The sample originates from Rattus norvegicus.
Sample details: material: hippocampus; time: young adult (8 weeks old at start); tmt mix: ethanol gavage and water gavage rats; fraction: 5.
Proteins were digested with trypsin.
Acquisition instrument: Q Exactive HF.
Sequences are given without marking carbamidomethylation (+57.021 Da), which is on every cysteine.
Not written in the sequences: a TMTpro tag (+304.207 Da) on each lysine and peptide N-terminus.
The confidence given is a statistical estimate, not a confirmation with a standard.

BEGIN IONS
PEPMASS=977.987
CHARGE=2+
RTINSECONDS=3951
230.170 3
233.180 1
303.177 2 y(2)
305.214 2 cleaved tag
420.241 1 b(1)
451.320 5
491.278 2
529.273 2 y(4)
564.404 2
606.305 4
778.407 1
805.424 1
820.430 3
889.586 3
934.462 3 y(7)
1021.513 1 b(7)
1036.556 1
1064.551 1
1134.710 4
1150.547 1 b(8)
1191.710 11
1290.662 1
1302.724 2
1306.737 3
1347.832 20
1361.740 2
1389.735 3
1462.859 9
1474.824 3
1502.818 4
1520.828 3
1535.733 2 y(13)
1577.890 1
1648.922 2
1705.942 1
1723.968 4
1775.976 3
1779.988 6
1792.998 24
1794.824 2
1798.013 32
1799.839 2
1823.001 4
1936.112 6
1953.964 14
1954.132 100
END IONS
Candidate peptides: {"DSGQLTDEYLPEQR": "90%"}
PTMs: only the fixed ones
Calculated mass: 1953.9604 Da
Bond coverage: 5 of 13
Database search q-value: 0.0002
Precursor neutral mass: 1953.959 Da